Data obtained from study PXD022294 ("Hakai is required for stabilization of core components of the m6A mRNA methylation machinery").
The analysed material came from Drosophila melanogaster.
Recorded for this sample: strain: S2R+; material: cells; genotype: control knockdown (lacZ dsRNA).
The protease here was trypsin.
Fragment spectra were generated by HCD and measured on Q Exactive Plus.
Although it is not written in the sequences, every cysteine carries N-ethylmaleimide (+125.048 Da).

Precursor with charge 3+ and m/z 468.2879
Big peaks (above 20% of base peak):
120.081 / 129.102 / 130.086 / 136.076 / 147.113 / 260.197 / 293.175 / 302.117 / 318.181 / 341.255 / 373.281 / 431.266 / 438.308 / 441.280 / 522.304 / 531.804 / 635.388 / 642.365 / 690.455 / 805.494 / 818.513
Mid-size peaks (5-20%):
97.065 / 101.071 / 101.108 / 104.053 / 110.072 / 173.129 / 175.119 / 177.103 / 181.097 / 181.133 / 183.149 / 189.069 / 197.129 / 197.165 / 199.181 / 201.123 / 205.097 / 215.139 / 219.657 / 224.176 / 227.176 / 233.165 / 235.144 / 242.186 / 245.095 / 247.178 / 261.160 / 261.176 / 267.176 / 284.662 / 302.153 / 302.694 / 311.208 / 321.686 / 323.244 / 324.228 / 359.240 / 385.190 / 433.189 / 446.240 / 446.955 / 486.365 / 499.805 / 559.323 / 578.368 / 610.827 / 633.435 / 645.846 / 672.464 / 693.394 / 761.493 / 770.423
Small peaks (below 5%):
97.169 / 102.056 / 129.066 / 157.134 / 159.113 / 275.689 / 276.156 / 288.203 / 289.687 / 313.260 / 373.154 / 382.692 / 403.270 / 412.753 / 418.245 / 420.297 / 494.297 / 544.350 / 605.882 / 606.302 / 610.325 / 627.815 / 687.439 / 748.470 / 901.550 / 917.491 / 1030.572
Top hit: KLVPM[Oxidation]GAGFLILK - 0.99
Modified residues: oxidation on M5
Molecular formula: C67H115N15O15S
Error: +0.1 ppm
Matched intensity: 69%
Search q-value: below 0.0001
Measured neutral mass: 1401.842 Da
Peaks accounted for:
y1 147.113
y2 260.197
y3 373.281
y4 486.365
y5 633.435
y6 690.455
y7 761.493
y8 818.513
y10²⁺ 531.804
b2 242.186
b3 341.255
b4 438.308
b4²⁺ 219.657
b5²⁺ 293.175
b6 642.365
b6²⁺ 321.686
b8 770.423
b9 917.491
b10 1030.572
y1-H2O 129.102
y1-NH3 130.086
y9-CH4SO 901.550
y10-CH4SO²⁺ 499.805
b2-H2O 224.176
b3-H2O 323.244
b3-NH3 324.228
b4-H2O 420.297
b5-NH3²⁺ 284.662
b6-CH4SO 578.368
a1 101.108
a3 313.260
p-CH4SO³⁺ 446.955
int GA-CO 101.071
int GA 129.066
int GF-CO 177.103
int VP 197.129
int LI-CO 199.181
int GF 205.097
int LI 227.176
int FL-CO 233.165
int PM[Oxidation] 245.095
int FL 261.160
int PM[Oxidation]G 302.117
int GFL 318.181
int PM[Oxidation]GA 373.154
int GFLI 431.266
imm(M) 104.053
imm(F) 120.081